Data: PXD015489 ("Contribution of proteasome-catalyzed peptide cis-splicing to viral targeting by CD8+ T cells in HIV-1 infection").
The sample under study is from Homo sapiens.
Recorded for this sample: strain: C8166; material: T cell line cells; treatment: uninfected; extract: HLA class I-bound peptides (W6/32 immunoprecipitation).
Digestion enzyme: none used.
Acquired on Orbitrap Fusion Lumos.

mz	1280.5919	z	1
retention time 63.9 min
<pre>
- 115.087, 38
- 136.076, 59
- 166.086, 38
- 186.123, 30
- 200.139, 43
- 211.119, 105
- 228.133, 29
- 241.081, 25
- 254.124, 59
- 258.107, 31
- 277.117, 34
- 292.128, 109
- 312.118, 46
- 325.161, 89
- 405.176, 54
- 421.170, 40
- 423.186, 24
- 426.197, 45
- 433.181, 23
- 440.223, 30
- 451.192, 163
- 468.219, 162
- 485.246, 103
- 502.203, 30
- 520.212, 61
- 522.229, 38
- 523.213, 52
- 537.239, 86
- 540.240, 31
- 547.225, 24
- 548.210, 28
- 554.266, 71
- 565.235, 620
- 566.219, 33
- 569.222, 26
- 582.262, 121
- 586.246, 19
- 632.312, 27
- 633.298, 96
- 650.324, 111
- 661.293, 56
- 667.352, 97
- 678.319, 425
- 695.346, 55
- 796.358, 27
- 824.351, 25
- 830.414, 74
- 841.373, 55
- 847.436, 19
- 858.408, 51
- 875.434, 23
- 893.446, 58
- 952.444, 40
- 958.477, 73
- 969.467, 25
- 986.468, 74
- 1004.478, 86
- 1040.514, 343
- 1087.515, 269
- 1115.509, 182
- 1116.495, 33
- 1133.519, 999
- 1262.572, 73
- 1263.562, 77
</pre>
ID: (pyro)-QEARNIYQEF, probability 0.99
Intensity explained: 56%
Backbone bonds with an ion: 8 of 9
From protein: Regulator of G-protein signaling 14 (RGS14, O43566)
Location: 116-125
Annotated peaks:
<pre>
- 115.087, 38 = ?
- 136.076, 59 = imm Y
- 166.086, 38 = y1
- 186.123, 30 = ?
- 200.139, 43 = internal-NI-CO
- 211.119, 105 = ?
- 228.133, 29 = internal-NI
- 241.081, 25 = b2
- 254.124, 59 = ?
- 258.107, 31 = internal-QE
- 277.117, 34 = y2-H2O
- 292.128, 109 = internal-YQ
- 312.118, 46 = b3
- 325.161, 89 = ?
- 405.176, 54 = y3-H2O
- 421.170, 40 = internal-YQE
- 423.186, 24 = y3
- 426.197, 45 = ?
- 433.181, 23 = ?
- 440.223, 30 = a4
- 451.192, 163 = ?
- 468.219, 162 = b4
- 485.246, 103 = ?
- 502.203, 30 = ?
- 520.212, 61 = ?
- 522.229, 38 = ?
- 523.213, 52 = ?
- 537.239, 86 = ?
- 540.240, 31 = ?
- 547.225, 24 = ?
- 548.210, 28 = ?
- 554.266, 71 = a5
- 565.235, 620 = b5-NH3
- 566.219, 33 = ?
- 569.222, 26 = ?
- 582.262, 121 = b5
- 586.246, 19 = y4
- 632.312, 27 = ?
- 633.298, 96 = ?
- 650.324, 111 = ?
- 661.293, 56 = ?
- 667.352, 97 = a6
- 678.319, 425 = b6-NH3
- 695.346, 55 = b6
- 796.358, 27 = ?
- 824.351, 25 = ?
- 830.414, 74 = a7
- 841.373, 55 = ?
- 847.436, 19 = ?
- 858.408, 51 = b7
- 875.434, 23 = ?
- 893.446, 58 = ?
- 952.444, 40 = y7-NH3
- 958.477, 73 = a8
- 969.467, 25 = y7
- 986.468, 74 = b8
- 1004.478, 86 = ?
- 1040.514, 343 = y8
- 1087.515, 269 = a9
- 1115.509, 182 = b9
- 1116.495, 33 = ?
- 1133.519, 999 = ?
- 1262.572, 73 = p-H2O
- 1263.562, 77 = p-NH3
</pre>